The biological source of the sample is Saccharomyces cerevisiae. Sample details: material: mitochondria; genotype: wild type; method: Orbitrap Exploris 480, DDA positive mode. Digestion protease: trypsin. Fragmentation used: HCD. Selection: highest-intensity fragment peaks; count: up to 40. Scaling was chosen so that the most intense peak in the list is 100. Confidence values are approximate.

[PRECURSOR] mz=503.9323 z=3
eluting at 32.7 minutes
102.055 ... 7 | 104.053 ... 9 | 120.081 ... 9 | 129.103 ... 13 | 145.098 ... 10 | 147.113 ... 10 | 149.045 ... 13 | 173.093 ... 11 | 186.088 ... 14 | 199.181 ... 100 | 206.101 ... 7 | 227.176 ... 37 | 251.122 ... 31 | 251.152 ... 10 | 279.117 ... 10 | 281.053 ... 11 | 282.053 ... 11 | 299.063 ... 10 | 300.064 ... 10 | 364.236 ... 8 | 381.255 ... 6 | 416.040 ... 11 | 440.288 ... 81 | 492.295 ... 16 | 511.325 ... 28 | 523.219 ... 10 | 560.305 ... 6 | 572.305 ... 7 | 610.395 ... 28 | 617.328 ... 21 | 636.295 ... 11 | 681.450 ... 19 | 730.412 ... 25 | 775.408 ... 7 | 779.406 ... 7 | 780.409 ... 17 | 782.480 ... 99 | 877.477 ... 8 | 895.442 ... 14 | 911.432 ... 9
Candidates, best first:
#1 LHLQPGEVLDM(ox)NK | 90%
Elemental formula: C65H108N18O21S
Monoisotopic mass: 1508.7657 Da
Explained intensity: 14%
Bonds covered: 7 of 12
From protein: Large ribosomal subunit protein uL15m (MRPL10, P36520)
Protein positions: 147-159
Organism: Saccharomyces cerevisiae
Residues whose order the peaks leave open: L1-H2, P5-E7, D10-N12
Marked peaks:
mz,ion
147.11,y1
523.22,y4
636.30,y5
251.15,b2
364.24,b3
492.30,b4
775.41,b7
129.10,y1-H2O
572.31,y5-CH4SO
102.06,imm E
104.05,imm M